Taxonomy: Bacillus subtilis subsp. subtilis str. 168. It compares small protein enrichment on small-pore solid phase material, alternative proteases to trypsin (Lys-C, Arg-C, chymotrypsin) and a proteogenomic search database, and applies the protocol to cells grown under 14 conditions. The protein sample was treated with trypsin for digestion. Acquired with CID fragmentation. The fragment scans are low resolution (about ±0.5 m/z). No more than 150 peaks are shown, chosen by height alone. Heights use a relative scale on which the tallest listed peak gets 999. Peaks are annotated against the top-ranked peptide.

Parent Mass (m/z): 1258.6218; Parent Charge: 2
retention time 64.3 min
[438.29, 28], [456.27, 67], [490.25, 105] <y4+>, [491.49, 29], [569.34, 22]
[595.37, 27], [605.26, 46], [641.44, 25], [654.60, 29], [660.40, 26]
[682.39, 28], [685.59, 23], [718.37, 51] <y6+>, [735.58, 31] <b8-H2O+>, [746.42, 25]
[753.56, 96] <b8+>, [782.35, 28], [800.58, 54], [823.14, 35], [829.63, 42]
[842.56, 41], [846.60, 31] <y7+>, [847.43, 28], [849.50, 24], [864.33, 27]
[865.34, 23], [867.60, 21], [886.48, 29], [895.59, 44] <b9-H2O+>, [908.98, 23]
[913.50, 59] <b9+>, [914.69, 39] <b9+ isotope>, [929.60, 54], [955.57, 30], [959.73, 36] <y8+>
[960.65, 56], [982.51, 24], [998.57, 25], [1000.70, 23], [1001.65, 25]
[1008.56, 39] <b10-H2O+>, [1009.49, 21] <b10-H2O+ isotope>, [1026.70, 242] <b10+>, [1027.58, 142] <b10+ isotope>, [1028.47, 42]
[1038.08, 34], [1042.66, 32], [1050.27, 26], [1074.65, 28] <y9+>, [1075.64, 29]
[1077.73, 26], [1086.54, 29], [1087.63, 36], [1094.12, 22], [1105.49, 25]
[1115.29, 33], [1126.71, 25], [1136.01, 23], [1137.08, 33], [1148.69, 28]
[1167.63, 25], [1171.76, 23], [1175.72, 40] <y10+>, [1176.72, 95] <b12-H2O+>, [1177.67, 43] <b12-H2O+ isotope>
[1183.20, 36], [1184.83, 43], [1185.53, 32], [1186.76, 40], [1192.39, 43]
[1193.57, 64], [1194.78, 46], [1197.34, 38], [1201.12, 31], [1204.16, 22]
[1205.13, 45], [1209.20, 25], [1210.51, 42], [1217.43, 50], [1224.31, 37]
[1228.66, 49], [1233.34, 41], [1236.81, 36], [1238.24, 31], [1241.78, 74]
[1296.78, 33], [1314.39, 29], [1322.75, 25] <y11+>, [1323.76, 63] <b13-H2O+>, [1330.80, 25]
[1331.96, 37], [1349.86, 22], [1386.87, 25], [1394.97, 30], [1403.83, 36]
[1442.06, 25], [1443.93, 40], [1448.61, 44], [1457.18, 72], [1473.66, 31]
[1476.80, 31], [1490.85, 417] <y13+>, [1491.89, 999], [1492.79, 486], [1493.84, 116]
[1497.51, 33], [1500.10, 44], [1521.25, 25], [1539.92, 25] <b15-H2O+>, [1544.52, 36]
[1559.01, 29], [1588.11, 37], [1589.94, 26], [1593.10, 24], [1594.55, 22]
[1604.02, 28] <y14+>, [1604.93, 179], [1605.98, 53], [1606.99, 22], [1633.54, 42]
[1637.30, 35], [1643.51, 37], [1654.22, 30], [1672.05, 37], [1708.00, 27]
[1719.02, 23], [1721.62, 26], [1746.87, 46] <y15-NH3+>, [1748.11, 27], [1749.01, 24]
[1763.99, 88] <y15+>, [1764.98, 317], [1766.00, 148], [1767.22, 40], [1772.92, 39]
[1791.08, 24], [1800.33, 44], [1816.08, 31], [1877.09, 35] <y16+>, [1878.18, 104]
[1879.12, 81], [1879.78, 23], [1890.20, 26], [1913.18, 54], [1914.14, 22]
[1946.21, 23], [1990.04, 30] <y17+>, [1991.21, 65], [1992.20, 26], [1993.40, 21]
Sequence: APSGVDLIC[Carbamidomethyl]IPAFTDIQIDGEER
Confidence in the match: very high
Formula: C109H174N28O38S
Monoisotopic mass: 2515.2265 Da
Precursor mass error: +1.0 ppm
Share of listed intensity explained: 23%
Cleavages seen: 12 of 22
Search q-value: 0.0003
From protein: Stage V sporulation protein S (spoVS, P45693)
Residues: 54-76
Protein's organism: Bacillus subtilis
Neutral mass: 2515.229 Da